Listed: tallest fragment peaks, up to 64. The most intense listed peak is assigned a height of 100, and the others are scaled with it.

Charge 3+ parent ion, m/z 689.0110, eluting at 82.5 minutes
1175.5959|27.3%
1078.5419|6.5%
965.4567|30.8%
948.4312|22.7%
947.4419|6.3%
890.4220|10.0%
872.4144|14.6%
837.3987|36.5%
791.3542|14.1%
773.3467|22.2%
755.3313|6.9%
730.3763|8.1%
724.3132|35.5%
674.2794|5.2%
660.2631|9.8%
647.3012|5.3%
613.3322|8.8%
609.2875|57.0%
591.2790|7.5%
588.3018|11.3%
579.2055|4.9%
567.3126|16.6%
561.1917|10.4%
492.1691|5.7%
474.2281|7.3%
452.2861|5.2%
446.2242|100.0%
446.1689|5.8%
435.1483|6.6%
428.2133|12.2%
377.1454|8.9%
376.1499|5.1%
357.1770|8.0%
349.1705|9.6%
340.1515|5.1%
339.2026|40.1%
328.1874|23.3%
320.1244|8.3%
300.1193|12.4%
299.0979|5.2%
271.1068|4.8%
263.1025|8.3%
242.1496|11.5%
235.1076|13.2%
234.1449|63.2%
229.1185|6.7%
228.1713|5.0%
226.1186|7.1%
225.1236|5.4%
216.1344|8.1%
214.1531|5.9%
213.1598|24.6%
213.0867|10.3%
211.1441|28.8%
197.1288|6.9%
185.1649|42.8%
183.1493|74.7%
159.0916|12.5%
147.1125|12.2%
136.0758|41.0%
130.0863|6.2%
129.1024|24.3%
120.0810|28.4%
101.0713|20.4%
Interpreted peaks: 147.1125 is y1 +K, 234.1449 is y2 +S, 349.1705 is y3 +D, 446.2242 is y4 +P, 609.2875 is y5 +Y, 724.3132 is y6 +D, 837.3987 is y7 +L, 965.4567 is y8 +Q, 1078.5419 is y9 +I, 1175.5959 is y10 +P, 588.3018 is y10(2+), 213.1598 is b2 +VL, 328.1874 is b3 +D, 647.3012 is b6 +FGD, 791.3542 is b8 +GS, 890.4220 is b9 +V, 129.1024 is y1-18, 130.0863 is y1-17, 216.1344 is y2-18, 428.2133 is y4-18, 591.2790 is y5-18, 947.4419 is y8-18, 948.4312 is y8-17, 474.2281 is y8-18(2+), 773.3467 is b8-18, 872.4144 is b9-18, 185.1649 is a2, 183.1493 is int(PI-28), 197.1288 is int(VP), 211.1441 is int(PI), 213.0867 is int(PD), 214.1531 is int(IQ-28), 229.1185 is int(LD), 235.1076 is int(DF-28), 242.1496 is int(IQ), 263.1025 is int(DF), 300.1193 is int(PDS), 320.1244 is int(DFG), 339.2026 is int(PIQ), 357.1770 is int(QLD), 376.1499 is int(DYP), 377.1454 is int(FGDG), 435.1483 is int(DFGD), 452.2861 is int(PIQL), 567.3126 is int(PIQLD), 730.3763 is int(PIQLDY), 101.0713 is imm Q, 120.0810 is imm F, 136.0758 is imm Y
Top candidate: VLDFGDGSVPIQLDYPDSK
Conf.: 99%
Next best: -
Molecular formula: C93H141N21O32
Monoisotopic mass: 2064.0052 Da
Mass error: +2.9 ppm
Source protein: Nuclear RNA export factor 2 (nxf2, Q9VV73)
Precursor neutral mass: 2064.011 Da

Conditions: In terms of species, the sample is from Drosophila melanogaster. Digestion was done with trypsin. Instrument used: Q Exactive. Fragmentation used: HCD.